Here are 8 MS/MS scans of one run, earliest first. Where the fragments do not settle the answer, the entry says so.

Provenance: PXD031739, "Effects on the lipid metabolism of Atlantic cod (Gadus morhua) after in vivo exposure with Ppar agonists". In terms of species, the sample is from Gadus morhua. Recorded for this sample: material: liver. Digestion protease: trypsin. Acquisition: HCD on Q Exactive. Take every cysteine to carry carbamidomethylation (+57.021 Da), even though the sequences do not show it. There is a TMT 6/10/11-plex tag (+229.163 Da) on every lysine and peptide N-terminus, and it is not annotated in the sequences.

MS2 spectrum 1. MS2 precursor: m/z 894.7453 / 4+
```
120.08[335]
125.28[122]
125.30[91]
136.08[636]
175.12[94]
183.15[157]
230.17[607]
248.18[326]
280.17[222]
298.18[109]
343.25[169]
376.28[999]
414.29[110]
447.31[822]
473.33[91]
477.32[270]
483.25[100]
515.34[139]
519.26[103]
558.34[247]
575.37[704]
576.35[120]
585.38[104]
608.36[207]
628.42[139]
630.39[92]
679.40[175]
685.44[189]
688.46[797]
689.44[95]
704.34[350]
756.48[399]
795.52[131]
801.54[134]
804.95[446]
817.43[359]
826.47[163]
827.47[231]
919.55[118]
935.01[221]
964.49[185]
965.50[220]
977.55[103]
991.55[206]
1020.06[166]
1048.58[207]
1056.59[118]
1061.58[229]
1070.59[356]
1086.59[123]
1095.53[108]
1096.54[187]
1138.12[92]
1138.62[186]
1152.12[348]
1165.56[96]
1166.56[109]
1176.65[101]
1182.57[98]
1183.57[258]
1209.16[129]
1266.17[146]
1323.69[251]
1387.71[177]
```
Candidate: LATLGAYEQYLRPYIGTYLDDQIIQAK picked at isotope +1 (confident)
Modifications: only the fixed ones
Explained peaks:
y1+ +K	376.28
y2+ +A	447.31
y3+ +Q	575.37
y4+ +I	688.46
y5+ +I	801.54
b1+ +L	343.25
b2+ +A	414.29
b3+ +T	515.34
b4+ +L	628.42
b5+ +G	685.44
b6+ +A	756.48
b7+ +Y	919.55
b8+ +E	1048.58
b9+ +Q	1176.65
b12++ +YLR	804.95
b14++ +PY	935.01
b15++ +I	991.55
b16++ +G	1020.06
b17++ +T	1070.59
b18++ +Y	1152.12
b20++ +LD	1266.17
b21++ +D	1323.69
b22++ +Q	1387.71
y3-NH3+	558.34
b17-H2O++	1061.58
Y immonium	136.08
whole tag	230.17

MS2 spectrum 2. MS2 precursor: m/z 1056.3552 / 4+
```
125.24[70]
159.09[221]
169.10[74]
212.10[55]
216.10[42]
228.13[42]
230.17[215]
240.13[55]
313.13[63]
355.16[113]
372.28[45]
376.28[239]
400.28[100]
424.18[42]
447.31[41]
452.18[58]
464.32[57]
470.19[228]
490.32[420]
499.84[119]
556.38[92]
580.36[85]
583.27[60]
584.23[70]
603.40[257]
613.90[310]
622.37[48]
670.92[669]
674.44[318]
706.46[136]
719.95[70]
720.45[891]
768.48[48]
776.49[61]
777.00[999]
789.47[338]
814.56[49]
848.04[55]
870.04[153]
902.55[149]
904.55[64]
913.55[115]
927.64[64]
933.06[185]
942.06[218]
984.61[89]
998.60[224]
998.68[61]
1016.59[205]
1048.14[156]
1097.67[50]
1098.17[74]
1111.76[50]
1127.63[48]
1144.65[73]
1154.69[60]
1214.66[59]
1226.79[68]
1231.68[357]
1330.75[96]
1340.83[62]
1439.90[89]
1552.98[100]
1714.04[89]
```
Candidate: KGGIIAIDNVLWSGLVVNPAADDLVSQNLDALNK picked at isotope +2 (confident)
Modifications: only the fixed ones
Explained peaks:
y1+ +K	376.28
y2+ +N	490.32
y3+ +L	603.40
y4+ +A	674.44
y5+ +D	789.47
y6+ +L	902.55
y7+ +N	1016.59
y8+ +Q	1144.65
y9+ +S	1231.68
y10+ +V	1330.75
b4+	814.56
b5+ +I	927.64
b5++	464.32
b6+ +A	998.68
b6++	499.84
b7+ +I	1111.76
b7++	556.38
b8+ +D	1226.79
b8++	613.90
b9+ +N	1340.83
b9++	670.92
b10+ +V	1439.90
b10++	720.45
b11+ +L	1552.98
b11++	777.00
b12++ +W	870.04
b13++ +S	913.55
b14++ +G	942.06
b15++ +L	998.60
b16++ +V	1048.14
b17++ +V	1097.67
b18++ +N	1154.69
y8-NH3+	1127.63
y9-NH3+	1214.66
b11-NH3++	768.48
b13-H2O++	904.55
b14-H2O++	933.06
int PA	169.10
int NP	212.10
int SQ	216.10
int NL	228.13
int PAA	240.13
int PAAD	355.16
int PAADD	470.19
int PAADDL	583.27
W immonium	159.09
whole tag	230.17
b17++ isotope	1098.17

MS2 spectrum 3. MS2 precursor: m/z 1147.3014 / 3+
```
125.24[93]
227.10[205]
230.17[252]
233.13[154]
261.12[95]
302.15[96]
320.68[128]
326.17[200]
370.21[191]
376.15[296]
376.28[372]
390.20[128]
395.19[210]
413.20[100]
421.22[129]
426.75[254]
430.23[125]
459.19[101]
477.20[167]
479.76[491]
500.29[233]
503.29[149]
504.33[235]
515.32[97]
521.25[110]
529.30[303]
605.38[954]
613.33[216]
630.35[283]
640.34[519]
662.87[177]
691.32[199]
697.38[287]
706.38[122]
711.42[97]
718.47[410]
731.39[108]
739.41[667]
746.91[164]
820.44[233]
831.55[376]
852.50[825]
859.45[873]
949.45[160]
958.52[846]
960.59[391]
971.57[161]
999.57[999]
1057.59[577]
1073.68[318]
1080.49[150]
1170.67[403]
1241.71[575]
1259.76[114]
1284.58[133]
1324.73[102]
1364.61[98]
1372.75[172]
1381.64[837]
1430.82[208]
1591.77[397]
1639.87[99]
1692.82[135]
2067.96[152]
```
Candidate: CLHVLFPEVSVELQQGNWLELITQK picked at isotope +1 (confident)
Modifications: only the fixed ones
Explained peaks:
y1+ +K	376.28
y2+ +Q	504.33
y3+ +T	605.38
y4+ +I	718.47
y5+ +L	831.55
y6+ +E	960.59
y7+ +L	1073.68
y8+ +W	1259.76
y10+ +GN	1430.82
b1+ +C	390.20
b2+ +L	503.29
b3+ +H	640.34
b3++	320.68
b4+ +V	739.41
b4++	370.21
b5+ +L	852.50
b5++	426.75
b6+ +F	999.57
b6++	500.29
b8++ +PE	613.33
b9+ +V	1324.73
b9++	662.87
b10++ +S	706.38
b12+ +VE	1639.87
b12++	820.44
b10-H2O++	697.38
b11-H2O++	746.91
a4+	711.42
a6+	971.57
int PE	227.10
int PEV	326.17
int PEVS	413.20
whole tag	230.17

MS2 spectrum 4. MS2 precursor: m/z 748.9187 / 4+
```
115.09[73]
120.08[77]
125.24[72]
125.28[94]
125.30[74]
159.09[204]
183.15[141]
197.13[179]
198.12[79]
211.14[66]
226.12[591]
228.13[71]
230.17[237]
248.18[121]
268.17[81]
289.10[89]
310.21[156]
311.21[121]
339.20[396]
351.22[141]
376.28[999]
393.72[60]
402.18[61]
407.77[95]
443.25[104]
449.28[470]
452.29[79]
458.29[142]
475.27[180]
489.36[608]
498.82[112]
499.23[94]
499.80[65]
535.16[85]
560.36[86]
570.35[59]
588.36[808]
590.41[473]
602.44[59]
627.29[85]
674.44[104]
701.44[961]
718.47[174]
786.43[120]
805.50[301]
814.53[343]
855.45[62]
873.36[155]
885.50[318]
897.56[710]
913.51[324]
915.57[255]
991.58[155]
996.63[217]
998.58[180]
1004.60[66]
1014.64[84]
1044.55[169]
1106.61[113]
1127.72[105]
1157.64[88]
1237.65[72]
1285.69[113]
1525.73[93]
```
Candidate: ASSILLTVIPQICQMDWSQTIK picked at isotope +2 (confident)
Modifications: only the fixed ones
Explained peaks:
y1+ +K	376.28
y2+ +I	489.36
y3+ +T	590.41
y4+ +Q	718.47
y5+ +S	805.50
y6+ +W	991.58
y7+ +D	1106.61
y8+ +M	1237.65
y10+ +CQ	1525.73
b3+ +ASS	475.27
b4+ +I	588.36
b5+ +L	701.44
b6+ +L	814.53
b7+ +T	915.57
b8+ +V	1014.64
b9+ +I	1127.72
y4-NH3++	351.22
b4-H2O+	570.35
b7-H2O+	897.56
b8-H2O+	996.63
a4+	560.36
int IP-CO	183.15
int PQ-CO	198.12
int IP	211.14
int PQ	226.12
int CQ	289.10
int VIP	310.21
int IPQ	339.20
int QIC	402.18
int IPQI	452.29
int PQIC	499.23
int CQMD	535.16
int PQICQ	627.29
W immonium	159.09
whole tag	230.17

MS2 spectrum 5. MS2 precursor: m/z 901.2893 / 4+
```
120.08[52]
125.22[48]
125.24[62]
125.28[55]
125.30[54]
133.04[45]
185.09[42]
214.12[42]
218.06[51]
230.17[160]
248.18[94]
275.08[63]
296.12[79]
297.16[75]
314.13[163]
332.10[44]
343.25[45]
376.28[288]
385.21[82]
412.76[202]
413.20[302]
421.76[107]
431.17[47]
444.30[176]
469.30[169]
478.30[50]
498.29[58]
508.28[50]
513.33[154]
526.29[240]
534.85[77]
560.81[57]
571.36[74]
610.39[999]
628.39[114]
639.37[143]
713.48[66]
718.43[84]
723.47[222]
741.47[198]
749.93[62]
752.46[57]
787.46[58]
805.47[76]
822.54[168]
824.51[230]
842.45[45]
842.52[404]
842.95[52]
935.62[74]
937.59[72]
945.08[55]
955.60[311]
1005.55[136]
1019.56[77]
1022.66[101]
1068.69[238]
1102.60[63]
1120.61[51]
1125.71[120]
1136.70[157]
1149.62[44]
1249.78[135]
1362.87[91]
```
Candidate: LTPSITILGCNVTIPSEVIILNSIVLPHK picked at isotope +2 (confident)
Modifications: only the fixed ones
Explained peaks:
y1+ +K	376.28
y2+ +H	513.33
y3+ +P	610.39
y4+ +L	723.47
y5+ +V	822.54
y6+ +I	935.62
y7+ +S	1022.66
y8+ +N	1136.70
y9+ +L	1249.78
y10+ +I	1362.87
b1+ +L	343.25
b2+ +T	444.30
b4+ +PS	628.39
b5+ +I	741.47
b6+ +T	842.52
b7+ +I	955.60
b8+ +L	1068.69
b9+ +G	1125.71
b6-H2O+	824.51
b7-H2O+	937.59
a5+	713.48
int PS	185.09
int NV	214.12
int GC	218.06
int CN	275.08
int PSE-H2O	296.12
int PSE	314.13
int GCN	332.10
int PSEV	413.20
int GCNV	431.17
int PSEVI	526.29
int PSEVII	639.37
C(cam) immonium	133.04
whole tag	230.17

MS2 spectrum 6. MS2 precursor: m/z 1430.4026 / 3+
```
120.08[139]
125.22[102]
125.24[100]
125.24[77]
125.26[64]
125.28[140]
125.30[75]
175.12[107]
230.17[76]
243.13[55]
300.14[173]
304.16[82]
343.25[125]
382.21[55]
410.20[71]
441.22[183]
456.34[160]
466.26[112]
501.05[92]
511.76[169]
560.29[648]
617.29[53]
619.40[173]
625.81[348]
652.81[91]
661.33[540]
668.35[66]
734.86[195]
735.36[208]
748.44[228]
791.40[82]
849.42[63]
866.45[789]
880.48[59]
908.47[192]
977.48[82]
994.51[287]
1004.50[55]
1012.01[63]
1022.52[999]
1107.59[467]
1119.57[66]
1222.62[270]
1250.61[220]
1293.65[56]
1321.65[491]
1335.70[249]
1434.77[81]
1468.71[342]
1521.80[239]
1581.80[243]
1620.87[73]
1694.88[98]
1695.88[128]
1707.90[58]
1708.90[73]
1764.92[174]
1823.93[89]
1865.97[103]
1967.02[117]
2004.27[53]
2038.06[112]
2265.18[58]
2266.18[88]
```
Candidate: LLYECNPMAFIIEQAGGLATTGSVSVLDIQPTNIHER picked at isotope +2 (fairly confident)
Modifications: only the fixed ones
Explained peaks:
y1+ +R	175.12
y2+ +E	304.16
y3+ +H	441.22
y5+ +NI	668.35
y7+ +PT	866.45
y8+ +Q	994.51
y9+ +I	1107.59
y10+ +D	1222.62
y11+ +L	1335.70
y12+ +V	1434.77
y13+ +S	1521.80
y14+ +V	1620.87
y15+ +S	1707.90
y16+ +G	1764.92
y17+ +T	1865.97
y18+ +T	1967.02
y19+ +A	2038.06
y22+ +GGL	2265.18
b1+ +L	343.25
b2+ +L	456.34
b3+ +Y	619.40
b4+ +E	748.44
b5+ +C	908.47
b6+ +N	1022.52
b7+ +P	1119.57
b8+ +M	1250.61
b9+ +A	1321.65
b10+ +F	1468.71
b11+ +I	1581.80
b12+ +I	1694.88
b13+ +E	1823.93
y7-NH3+	849.42
y8-NH3+	977.48
b6-H2O+	1004.50
a5+	880.48
a9+	1293.65
int IE	243.13
int PMA	300.14
int PMAFI	560.29
F immonium	120.08
whole tag	230.17
b12+ isotope	1695.88
y15+ isotope	1708.90
y22+ isotope	2266.18

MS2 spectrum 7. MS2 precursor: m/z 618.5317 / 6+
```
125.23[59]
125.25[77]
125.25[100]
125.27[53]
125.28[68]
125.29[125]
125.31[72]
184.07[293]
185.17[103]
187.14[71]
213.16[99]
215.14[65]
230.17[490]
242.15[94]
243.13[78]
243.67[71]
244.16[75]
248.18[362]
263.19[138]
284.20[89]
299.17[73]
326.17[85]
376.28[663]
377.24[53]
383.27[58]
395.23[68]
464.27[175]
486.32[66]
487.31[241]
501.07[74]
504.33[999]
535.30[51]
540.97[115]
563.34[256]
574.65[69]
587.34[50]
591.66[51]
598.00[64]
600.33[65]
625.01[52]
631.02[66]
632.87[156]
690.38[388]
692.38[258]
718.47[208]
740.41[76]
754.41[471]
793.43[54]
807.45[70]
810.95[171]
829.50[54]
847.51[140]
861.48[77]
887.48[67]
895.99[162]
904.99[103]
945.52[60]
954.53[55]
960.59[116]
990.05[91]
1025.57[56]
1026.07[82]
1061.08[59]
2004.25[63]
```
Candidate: FSVETNKDQLTSVAAALQGLLVLETLQK picked at isotope +2 (confident)
Modifications: only the fixed ones
Explained peaks:
y1+ +K	376.28
y2+ +Q	504.33
y4+ +TL	718.47
y5+ +E	847.51
y6+ +L	960.59
b1+ +F	377.24
b2+ +S	464.27
b3+ +V	563.34
b4+ +E	692.38
b5+ +T	793.43
b7++ +NK	632.87
b8++ +D	690.38
b9++ +Q	754.41
b10++ +L	810.95
b11++ +T	861.48
b12++ +S	904.99
b13++ +V	954.53
b14++ +A	990.05
b15++ +A	1025.57
b16++ +A	1061.08
y2-H2O+	486.32
y2-NH3+	487.31
y2-NH3++	244.16
y5-H2O+	829.50
b12-H2O++	895.99
b13-H2O++	945.52
int LV-CO	185.17
int LT-CO	187.14
int LV	213.16
int LT	215.14
int QL	242.15
int LE	243.13
int GLL	284.20
int LQG	299.17
int GLLV	383.27
int NKD	587.34
whole tag	230.17
b15++ isotope	1026.07

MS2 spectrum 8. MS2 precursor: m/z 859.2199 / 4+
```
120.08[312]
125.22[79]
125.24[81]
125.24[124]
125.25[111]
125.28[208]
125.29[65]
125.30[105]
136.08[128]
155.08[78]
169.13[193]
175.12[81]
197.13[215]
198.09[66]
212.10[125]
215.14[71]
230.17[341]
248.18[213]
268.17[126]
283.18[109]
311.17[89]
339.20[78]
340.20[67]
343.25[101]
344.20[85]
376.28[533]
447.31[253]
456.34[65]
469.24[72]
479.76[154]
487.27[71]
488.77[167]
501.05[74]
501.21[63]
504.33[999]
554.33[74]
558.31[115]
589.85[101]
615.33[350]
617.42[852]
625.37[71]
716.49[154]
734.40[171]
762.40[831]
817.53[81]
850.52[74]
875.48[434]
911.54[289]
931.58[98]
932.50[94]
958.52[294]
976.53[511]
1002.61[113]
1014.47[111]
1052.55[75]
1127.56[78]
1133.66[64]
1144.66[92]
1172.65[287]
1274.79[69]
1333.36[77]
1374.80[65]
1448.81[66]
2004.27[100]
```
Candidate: EQAGFITPVPGGVGPM[+15.9949]TVAMLMANTVLGAK picked at isotope +2 (tentative); or EQAGFITPVP[+15.9949]GGVGPMTVAMLMANTVLGAK picked at isotope +2 (doubtful); or EQAGFITPVPGGVGPMTVAM[+15.9949]LMANTVLGAK picked at isotope +2 (doubtful)
Same sequence; the site is what is uncertain.
Explained peaks (best match):
y1+ +K	376.28
y2+ +A	447.31
y3+ +G	504.33
y4+ +L	617.42
y5+ +V	716.49
y6+ +T	817.53
y7+ +N	931.58
y8+ +A	1002.61
y9+ +M	1133.66
y12+ +AML	1448.81
b2+ +EQ	487.27
b3+ +A	558.31
b4+ +G	615.33
b5+ +F	762.40
b6+ +I	875.48
b7+ +T	976.53
b9+ +PV	1172.65
b7-H2O+	958.52
a5+	734.40
a9+	1144.66
int PG	155.08
int PV-CO	169.13
int PV	197.13
int PGG	212.10
int IT	215.14
int VPGG	311.17
F immonium	120.08
whole tag	230.17